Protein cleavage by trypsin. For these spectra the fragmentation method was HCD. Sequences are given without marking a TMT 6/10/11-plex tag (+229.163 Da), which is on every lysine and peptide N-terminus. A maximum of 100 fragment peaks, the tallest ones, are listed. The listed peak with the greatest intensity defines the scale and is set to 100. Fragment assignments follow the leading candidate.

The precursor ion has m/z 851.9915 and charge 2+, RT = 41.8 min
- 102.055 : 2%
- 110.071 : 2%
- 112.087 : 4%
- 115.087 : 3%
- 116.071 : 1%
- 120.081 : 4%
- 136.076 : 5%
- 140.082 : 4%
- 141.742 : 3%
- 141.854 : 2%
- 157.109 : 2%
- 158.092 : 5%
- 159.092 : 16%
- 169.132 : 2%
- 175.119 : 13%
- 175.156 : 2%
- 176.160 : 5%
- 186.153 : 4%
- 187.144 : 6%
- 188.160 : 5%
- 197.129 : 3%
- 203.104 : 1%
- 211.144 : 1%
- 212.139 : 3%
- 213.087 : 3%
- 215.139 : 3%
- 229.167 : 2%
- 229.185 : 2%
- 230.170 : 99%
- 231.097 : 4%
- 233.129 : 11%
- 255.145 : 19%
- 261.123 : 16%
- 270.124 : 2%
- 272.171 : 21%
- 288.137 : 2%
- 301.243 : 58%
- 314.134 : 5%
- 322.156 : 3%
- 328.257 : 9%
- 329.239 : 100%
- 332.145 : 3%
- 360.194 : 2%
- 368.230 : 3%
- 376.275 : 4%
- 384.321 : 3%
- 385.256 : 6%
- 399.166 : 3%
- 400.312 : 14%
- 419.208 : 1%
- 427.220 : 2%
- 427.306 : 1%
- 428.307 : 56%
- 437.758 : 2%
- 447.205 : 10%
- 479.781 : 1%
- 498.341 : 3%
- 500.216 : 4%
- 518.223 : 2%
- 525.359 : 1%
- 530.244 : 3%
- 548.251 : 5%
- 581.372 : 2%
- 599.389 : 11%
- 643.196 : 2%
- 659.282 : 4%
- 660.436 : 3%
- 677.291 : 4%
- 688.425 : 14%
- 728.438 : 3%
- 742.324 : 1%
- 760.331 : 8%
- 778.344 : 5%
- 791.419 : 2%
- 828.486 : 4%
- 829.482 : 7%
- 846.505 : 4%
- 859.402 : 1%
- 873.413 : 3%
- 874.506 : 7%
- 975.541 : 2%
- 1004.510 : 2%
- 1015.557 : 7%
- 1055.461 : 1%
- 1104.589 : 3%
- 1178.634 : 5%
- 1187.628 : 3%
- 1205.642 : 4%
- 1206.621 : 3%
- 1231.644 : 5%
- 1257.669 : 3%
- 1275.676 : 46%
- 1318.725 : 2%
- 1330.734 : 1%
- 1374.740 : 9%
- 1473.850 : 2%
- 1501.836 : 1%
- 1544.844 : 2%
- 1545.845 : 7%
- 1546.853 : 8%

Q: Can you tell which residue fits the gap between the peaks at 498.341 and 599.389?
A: Difference 101.048, in line with threonine (T) (residue mass 101.048).

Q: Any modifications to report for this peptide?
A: Nope.

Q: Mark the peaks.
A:
| m/z | ion |
|---|---|
| 175.119 | y1 |
| 272.171 | y2 |
| 385.256 | y3 |
| 498.341 | y4 |
| 599.389 | y5 |
| 728.438 | y6 |
| 829.482 | y7 |
| 1015.557 | y8 |
| 1178.634 | y9 |
| 1275.676 | y10 |
| 1374.740 | y11 |
| 329.239 | b1 |
| 428.307 | b2 |
| 525.359 | b3 |
| 688.425 | b4 |
| 874.506 | b5 |
| 975.541 | b6 |
| 1104.589 | b7 |
| 1205.642 | b8 |
| 1318.725 | b9 |
| 157.109 | y1-H2O |
| 158.092 | y1-NH3 |
| 255.145 | y2-NH3 |
| 368.230 | y3-NH3 |
| 581.372 | y5-H2O |
| 1257.669 | y10-H2O |
| 1187.628 | b8-H2O |
| 301.243 | a1 |
| 400.312 | a2 |
| 846.505 | a5 |
| 169.132 | int. VP-CO |
| 187.144 | int. TI-CO |
| 197.129 | int. VP |
| 203.104 | int. TE-CO |
| 211.144 | int. LP |
| 213.087 | int. TE-H2O |
| 215.139 | int. TI |
| 231.097 | int. TE |
| 233.129 | int. PY-CO |
| 261.123 | int. PY |
| 270.124 | int. WT-H2O |
| 288.137 | int. WT |
| 314.134 | int. TET-H2O |
| 332.145 | int. TET |
| 360.194 | int. VPY |
| 447.205 | int. PYW |
| 518.223 | int. WTET |
| 548.251 | int. PYWT |
| 677.291 | int. PYWTE |
| 778.344 | int. PYWTET |
| 102.055 | imm(E) |
| 112.087 | imm(R-NH3) |
| 136.076 | imm(Y) |
| 159.092 | imm(W) |
| 230.170 | whole tag |

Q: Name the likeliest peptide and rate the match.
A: VVPYWTETILPR - secure

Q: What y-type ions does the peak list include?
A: y1, y2, y3, y4, y5, y6, y7, y8, y9, y10 and y11.

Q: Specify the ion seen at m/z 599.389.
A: Assignment for m/z 599.389: y5, i.e. the last 5 residues (TILPR), charge 1+.